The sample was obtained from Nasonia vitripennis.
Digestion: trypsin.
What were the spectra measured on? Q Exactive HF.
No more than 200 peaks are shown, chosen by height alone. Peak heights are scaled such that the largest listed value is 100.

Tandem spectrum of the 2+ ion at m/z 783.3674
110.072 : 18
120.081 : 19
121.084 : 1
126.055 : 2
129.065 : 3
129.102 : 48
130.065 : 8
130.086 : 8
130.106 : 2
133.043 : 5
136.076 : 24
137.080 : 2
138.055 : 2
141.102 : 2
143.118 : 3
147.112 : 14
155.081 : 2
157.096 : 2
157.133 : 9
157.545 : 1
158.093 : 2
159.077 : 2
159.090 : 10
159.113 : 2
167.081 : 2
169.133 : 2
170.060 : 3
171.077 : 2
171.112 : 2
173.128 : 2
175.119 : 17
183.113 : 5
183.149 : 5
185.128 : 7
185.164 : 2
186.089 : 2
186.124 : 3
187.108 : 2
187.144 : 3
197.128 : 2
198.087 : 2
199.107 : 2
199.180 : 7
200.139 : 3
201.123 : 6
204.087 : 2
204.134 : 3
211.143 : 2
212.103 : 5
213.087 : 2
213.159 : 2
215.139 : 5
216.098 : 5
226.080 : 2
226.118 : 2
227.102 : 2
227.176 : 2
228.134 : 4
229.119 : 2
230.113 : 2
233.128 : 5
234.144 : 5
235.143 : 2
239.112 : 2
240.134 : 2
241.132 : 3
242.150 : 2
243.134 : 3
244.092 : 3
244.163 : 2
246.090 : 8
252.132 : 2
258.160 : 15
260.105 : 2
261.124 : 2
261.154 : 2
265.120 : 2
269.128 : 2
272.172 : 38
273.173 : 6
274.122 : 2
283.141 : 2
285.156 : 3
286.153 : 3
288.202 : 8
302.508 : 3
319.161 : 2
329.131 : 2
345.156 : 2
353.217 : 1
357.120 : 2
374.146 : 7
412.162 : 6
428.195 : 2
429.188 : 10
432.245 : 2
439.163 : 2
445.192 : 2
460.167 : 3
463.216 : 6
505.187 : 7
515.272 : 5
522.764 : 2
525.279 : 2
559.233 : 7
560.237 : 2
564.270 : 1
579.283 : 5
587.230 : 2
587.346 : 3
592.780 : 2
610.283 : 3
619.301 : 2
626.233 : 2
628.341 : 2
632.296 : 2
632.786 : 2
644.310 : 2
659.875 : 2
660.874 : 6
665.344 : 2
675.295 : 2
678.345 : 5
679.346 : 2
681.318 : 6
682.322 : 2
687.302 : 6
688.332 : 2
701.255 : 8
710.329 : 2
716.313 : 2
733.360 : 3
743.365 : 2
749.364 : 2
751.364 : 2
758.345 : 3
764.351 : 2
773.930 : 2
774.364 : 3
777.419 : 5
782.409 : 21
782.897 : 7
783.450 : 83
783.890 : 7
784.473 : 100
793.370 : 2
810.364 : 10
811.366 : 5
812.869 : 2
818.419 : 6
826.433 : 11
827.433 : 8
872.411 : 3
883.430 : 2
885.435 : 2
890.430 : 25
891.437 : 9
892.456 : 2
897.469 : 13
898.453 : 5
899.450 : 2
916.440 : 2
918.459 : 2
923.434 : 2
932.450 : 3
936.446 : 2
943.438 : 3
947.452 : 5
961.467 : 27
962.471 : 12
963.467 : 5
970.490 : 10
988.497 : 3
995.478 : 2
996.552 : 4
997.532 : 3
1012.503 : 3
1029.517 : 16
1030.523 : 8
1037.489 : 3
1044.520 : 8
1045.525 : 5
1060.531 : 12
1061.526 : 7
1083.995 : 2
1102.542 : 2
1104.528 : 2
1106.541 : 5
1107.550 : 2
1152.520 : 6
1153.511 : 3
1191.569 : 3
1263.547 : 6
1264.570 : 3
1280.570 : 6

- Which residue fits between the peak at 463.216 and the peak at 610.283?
  The peaks are 147.067 apart, matching phenylalanine (F) with residue mass 147.068.

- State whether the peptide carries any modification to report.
  No, nothing to report.

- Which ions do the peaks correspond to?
  147.112 (y1 +K); 234.144 (y2 +S); 463.216 (y5 +GGD); 610.283 (y6 +F); 681.318 (y7 +A); 810.364 (y8 +E); 923.434 (y9 +I); 1037.489 (y10 +N); 1152.520 (y11 +D); 1280.570 (y12 +Q); 286.153 (b2 +WV); 129.102 (y1-H2O); 130.086 (y1-NH3); 1263.547 (y12-NH3); 258.160 (a2); 774.364 (precursor-H2O^2); 120.081 (F immonium); 159.090 (W immonium); 121.084 (F immonium 13C); 130.106 (y1-H2O 13C); 682.322 (y7 13C); 811.366 (y8 13C)

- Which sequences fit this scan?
  WVQDNIEAFGGDSK
Probability correct: 99%
Probable second peptide in the scan: AGMNMVAPDVM[Oxidation]IDGK (2+, m/z 782.86): 129.065 (b2); 204.134 (y2); 260.105 (b3); 319.161 (y3); 374.146 (b4); 432.245 (y4); 505.187 (b5); 579.283 (y5); 675.295 (b7); 678.345 (y6); 793.370 (y7); 890.430 (y8); 961.467 (y9); 1060.531 (y10); 1191.569 (y11)